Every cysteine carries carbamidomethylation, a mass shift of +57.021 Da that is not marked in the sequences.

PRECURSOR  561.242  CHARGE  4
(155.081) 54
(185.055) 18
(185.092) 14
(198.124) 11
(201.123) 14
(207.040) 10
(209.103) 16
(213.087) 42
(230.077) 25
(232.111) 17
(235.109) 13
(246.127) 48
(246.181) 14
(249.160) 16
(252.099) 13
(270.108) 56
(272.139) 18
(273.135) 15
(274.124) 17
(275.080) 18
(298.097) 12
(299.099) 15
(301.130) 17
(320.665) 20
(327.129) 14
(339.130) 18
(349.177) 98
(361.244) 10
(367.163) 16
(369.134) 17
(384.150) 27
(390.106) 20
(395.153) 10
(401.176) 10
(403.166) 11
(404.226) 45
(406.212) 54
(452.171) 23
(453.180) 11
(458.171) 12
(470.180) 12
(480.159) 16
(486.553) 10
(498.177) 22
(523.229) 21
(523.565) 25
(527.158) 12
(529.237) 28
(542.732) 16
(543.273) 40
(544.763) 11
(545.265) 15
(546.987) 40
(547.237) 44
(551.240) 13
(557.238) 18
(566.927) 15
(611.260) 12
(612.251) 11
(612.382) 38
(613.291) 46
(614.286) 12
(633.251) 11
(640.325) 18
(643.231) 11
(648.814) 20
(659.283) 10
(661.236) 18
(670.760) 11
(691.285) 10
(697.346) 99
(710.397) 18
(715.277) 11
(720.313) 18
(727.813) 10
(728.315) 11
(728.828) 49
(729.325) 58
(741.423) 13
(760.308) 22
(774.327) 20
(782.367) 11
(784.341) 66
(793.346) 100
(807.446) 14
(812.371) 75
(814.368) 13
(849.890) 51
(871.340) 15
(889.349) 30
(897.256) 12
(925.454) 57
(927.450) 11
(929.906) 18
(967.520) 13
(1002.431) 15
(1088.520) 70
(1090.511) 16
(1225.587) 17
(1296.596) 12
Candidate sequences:
* GPDNCIQ(deam)CAHYIDGPHCVK: high, 99%
Protein: Epidermal growth factor receptor (EGFR, P00533); Residues: 575-593; Protein's organism: Homo sapiens; Neutral mass: 2240.939 Da; Order not shown by the fragments: V18-K19
Annotated peaks: y2 246.181; y3 406.212; y4 543.273; y4++ 272.139; y5 640.325; y5++ 320.665; y6 697.346; y6++ 349.177; y7 812.371; y8 925.454; y9 1088.520; y9++ 544.763; y10 1225.587; y10++ 613.291; y11++ 648.814; y12++ 728.828; y13++ 793.346; y13+++ 529.237; y14++ 849.890; y14+++ 566.927; y15++ 929.906; y18++++ 546.987; b2 155.081; b3 270.108; b4 384.150; y12-NH3++ 720.313; y13-H2O++ 784.341; b3-H2O 252.099; b5-NH3 527.158; int PD-CO 185.092; int AH 209.103; int PD 213.087; int DN 230.077; int CI-CO 246.127; int HY-CO 273.135; int CI 274.124; int NC 275.080; int HC 298.097; int HY 301.130; int PDN 327.129; int CAH 369.134; int DNC 390.106; int CIQ(deam) 403.166; int GPHC 452.171; int Q(deam)CAH 498.177; y9++ isotope 545.265; y18++++ isotope 547.237; y12++ isotope 729.325

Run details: The biological material was derived from Homo sapiens. The sample: material: cells; genotype: EGFR S1039A; extract: EGFR immunoprecipitate; method: AP-MS, Q Exactive. Proteolysis was carried out with trypsin. Dissociation method: HCD.